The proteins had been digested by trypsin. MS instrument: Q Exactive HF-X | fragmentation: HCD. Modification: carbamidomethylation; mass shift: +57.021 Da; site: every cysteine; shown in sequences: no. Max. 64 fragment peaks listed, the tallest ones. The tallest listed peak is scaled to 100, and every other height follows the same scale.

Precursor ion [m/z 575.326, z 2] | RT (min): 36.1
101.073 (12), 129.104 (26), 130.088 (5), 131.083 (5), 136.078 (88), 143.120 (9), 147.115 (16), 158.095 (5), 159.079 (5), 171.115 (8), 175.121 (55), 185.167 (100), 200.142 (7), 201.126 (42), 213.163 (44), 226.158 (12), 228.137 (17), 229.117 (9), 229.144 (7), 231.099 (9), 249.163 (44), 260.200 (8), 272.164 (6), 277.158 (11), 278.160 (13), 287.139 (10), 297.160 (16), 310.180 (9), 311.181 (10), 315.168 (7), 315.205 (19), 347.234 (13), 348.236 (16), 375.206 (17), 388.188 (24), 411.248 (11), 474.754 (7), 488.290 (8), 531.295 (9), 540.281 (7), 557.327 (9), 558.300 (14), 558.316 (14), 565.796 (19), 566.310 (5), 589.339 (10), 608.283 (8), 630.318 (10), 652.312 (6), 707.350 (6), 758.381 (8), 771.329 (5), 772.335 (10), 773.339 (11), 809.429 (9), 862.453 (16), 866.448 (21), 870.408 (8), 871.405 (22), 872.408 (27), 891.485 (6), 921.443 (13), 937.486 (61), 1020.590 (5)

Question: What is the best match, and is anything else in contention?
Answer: LVAGGYTINNK
Estimated confidence: confident, 99%
Lower-ranked matches: none

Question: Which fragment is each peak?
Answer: 129.104 -> y1-H2O+, 130.088 -> y1-NH3+, 136.078 -> immonium Y, 147.115 -> y1+, 185.167 -> a2+, 213.163 -> b2+, 228.137 -> VAG internal, 375.206 -> y3+, 488.290 -> y4+, 589.339 -> y5+, 809.429 -> y7+, 866.448 -> y8+, 937.486 -> y9+

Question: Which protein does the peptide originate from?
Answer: Glyoxalase family protein (BTBSAS_70003, A0A2X0SC92, Brochothrix thermosphacta), residues 250 to 260; the same sequence is also encoded elsewhere (other genes: 1).